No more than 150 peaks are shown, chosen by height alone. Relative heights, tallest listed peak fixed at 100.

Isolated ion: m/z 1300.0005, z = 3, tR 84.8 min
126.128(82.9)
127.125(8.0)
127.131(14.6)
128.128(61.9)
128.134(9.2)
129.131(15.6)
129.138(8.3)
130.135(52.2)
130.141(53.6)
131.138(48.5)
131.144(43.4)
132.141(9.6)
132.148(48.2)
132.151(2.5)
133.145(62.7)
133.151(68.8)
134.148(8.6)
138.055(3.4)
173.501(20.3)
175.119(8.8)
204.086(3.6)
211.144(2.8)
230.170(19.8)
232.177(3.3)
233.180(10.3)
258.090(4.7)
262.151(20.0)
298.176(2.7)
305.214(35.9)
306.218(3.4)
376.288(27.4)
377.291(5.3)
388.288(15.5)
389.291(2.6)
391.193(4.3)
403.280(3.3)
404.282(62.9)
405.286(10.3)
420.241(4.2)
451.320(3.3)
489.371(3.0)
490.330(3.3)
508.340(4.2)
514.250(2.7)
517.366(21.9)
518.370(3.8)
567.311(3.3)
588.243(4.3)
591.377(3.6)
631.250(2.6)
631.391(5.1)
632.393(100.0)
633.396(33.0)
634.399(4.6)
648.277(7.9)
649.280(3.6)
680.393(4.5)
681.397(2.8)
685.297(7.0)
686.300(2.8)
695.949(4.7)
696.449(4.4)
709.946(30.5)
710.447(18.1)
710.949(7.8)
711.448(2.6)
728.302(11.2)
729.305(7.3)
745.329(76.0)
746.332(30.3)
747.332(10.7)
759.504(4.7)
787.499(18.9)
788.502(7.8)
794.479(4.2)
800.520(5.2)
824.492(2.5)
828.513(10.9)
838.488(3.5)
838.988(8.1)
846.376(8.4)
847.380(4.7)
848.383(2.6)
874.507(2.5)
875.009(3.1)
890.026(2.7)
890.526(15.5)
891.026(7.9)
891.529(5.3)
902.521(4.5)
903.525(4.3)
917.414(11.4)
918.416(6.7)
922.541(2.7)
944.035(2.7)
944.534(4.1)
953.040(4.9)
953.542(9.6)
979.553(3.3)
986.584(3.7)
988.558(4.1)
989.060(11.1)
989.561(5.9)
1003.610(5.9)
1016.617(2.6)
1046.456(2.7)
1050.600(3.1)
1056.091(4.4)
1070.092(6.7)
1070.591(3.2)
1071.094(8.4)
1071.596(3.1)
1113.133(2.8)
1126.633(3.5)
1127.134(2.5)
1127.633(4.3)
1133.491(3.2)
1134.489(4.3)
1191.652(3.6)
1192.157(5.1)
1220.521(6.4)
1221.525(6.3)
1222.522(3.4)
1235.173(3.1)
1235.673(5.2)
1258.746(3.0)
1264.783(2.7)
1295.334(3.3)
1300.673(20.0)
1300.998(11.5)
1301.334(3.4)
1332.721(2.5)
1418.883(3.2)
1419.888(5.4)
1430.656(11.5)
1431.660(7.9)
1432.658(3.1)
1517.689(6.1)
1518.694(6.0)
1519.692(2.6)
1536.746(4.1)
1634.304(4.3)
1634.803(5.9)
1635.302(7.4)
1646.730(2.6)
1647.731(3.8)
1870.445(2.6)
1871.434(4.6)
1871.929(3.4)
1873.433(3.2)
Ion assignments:
* 175.119 = y(1)
* 262.151 = y(2)
* 391.193 = y(3)
* 648.277 = y(5)
* 745.329 = y(6)
* 846.376 = y(7)
* 917.414 = y(8)
* 1046.456 = y(9)
* 1133.491 = y(10)
* 1220.521 = y(11)
* 1430.656 = y(13)
* 1517.689 = y(14)
* 1646.730 = y(15)
* 404.282 = b(1)
* 517.366 = b(2)
* 632.393 = b(3)
* 828.513 = b(5)
* 986.584 = b(7)
* 1418.883 = b(8)
* 709.946 = b(8)^2
* 838.488 = b(10)^2
* 902.521 = b(12)^2
* 953.040 = b(13)^2
* 988.558 = b(14)^2
* 1070.092 = b(15)^2
* 1126.633 = b(16)^2
* 631.250 = y(5)-NH3
* 728.302 = y(6)-NH3
* 944.035 = b(13)-H2O^2
* 944.534 = b(13)-NH3^2
* 979.553 = b(14)-H2O^2
* 376.288 = a(1)
* 489.371 = a(2)
* 800.520 = a(5)
* 211.144 = int. PL
* 258.090 = int. PC[Carbamidomethyl]
* 298.176 = int. PVT
* 490.330 = int. GK[TMTpro]
* 514.250 = int. PLSSE
* 591.377 = int. TGK[TMTpro]
* 787.499 = int. PVTGK[TMTpro]
* 305.214 = whole tag
* 126.128 = tag reporter
* 127.125 = tag reporter
* 127.131 = tag reporter
* 128.128 = tag reporter
* 128.134 = tag reporter
* 129.131 = tag reporter
* 129.138 = tag reporter
* 130.135 = tag reporter
* 130.141 = tag reporter
* 131.138 = tag reporter
* 131.144 = tag reporter
* 132.141 = tag reporter
* 132.148 = tag reporter
* 132.151 = tag reporter
* 133.145 = tag reporter
* 133.151 = tag reporter
* 134.148 = tag reporter
* 306.218 = whole tag isotope
* 377.291 = a(1) isotope
* 405.286 = b(1) isotope
* 518.370 = b(2) isotope
* 633.396 = b(3) isotope
* 634.399 = b(3) 2nd isotope
* 649.280 = y(5) isotope
* 710.447 = b(8)^2 isotope
* 710.949 = b(8)^2 2nd isotope
* 711.448 = b(8)^2 3rd isotope
* 729.305 = y(6)-NH3 isotope
* 746.332 = y(6) isotope
* 747.332 = y(6) 2nd isotope
* 788.502 = int. PVTGK[TMTpro] isotope
* 847.380 = y(7) isotope
* 848.383 = y(7) 2nd isotope
* 918.416 = y(8) isotope
* 953.542 = b(13)^2 isotope
* 1070.591 = b(15)^2 isotope
* 1127.134 = b(16)^2 isotope
* 1127.633 = b(16)^2 2nd isotope
* 1134.489 = y(10) isotope
* 1221.525 = y(11) isotope
* 1222.522 = y(11) 2nd isotope
* 1419.888 = b(8) isotope
* 1431.660 = y(13) isotope
* 1432.658 = y(13) 2nd isotope
* 1518.694 = y(14) isotope
* 1519.692 = y(14) 2nd isotope
* 1647.731 = y(15) isotope
Candidates:
  [TMTpro]-VIDPVTGK[TMTpro]PC[Carbamidomethyl]AGTAYLESPLSSEATPPC[Carbamidomethyl]ESR [0.99]
Modifications: a TMTpro tag on the N-terminus, a TMTpro tag on K8, carbamidomethylation on C10 and carbamidomethylation on C28
Chemical formula: C156[13C]14H275N39[15N]4O56S2
Monoisotopic mass: 3896.9785 Da
Error: +0.3 ppm
Explained intensity: 80%
Cleavages seen: 24 of 30
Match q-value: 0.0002
Protein match: Small ribosomal subunit protein uS17m (Mrps17, A6J0Q4)
Protein positions: 91-121
Species: Rattus norvegicus
Residues whose order the peaks leave open: P4-V5, T6-G7, P9-C10, A11-G12, P19-L20, P27-C28

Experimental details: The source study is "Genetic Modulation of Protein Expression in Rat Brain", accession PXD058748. Origin (species): Rattus norvegicus. Conditions of this sample: material: whole brain. Protein cleavage by trypsin. The mass spectrometer used was Orbitrap Fusion, with HCD as the fragmentation method.